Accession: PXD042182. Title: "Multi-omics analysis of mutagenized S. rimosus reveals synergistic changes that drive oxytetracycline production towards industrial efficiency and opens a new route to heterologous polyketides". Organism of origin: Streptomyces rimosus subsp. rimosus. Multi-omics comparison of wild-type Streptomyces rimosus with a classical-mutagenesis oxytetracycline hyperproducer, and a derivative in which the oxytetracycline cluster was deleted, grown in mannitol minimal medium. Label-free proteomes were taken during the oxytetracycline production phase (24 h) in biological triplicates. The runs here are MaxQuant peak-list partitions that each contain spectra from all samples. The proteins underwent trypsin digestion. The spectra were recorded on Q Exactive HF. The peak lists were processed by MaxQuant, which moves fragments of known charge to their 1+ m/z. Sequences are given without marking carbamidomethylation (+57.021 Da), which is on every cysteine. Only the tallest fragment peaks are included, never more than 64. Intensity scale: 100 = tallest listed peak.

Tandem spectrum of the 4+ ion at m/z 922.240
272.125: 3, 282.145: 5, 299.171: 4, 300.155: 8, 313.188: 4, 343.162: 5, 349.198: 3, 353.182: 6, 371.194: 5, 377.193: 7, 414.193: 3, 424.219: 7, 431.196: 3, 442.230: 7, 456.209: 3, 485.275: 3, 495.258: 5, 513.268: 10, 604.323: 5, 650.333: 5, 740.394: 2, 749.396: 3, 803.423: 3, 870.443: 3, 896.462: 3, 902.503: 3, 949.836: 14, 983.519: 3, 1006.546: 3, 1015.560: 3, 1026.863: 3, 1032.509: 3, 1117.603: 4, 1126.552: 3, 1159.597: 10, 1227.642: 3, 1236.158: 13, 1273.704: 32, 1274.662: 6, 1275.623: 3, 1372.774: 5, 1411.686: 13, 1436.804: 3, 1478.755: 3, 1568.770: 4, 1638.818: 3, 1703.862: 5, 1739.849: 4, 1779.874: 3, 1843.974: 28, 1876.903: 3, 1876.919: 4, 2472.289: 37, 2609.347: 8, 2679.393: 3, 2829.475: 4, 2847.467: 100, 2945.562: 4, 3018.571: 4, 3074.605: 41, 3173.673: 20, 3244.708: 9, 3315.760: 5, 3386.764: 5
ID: EAVAAAVGAVPAAHPLTAVIHTAGVHDGAEVTSLTPER (high)
PTMs: none | Theoretical neutral mass: 3684.9224 Da | Bond coverage: 17 of 37 | Protein match: Phenolphthiocerol synthesis polyketide synthase type I Pks15/1 (SRIMR7_01755, A0ABY3YSW9) | Protein's organism: Streptomyces rimosus | Measured neutral mass: 3684.931 Da
Fragment annotation: 282.15: b3-H2O, 299.17: y5-H2O²⁺, 300.16: b3, 313.19: int(AVAA), 353.18: b4-H2O, 371.19: b4, 377.19: int(PAAH), 424.22: b5-H2O, 442.23: b5, 485.28: a6, 495.26: b6-H2O, 513.27: b6, 740.39: b9, 803.42: y7, 870.44: y17²⁺, 902.50: y8, 949.84: y28³⁺, 1006.55: y30³⁺, 1015.56: b22-H2O²⁺, 1159.60: y11, 1227.64: y24-NH3²⁺, 1236.16: y24²⁺, 1411.69: y13, 1638.82: y16, 1739.85: y17, 1876.92: y18, 2679.39: y26, 2829.48: y28-H2O, 2847.47: y28, 3074.61: y31, 3173.67: y32, 3244.71: y33, 3315.76: y34, 3386.76: y35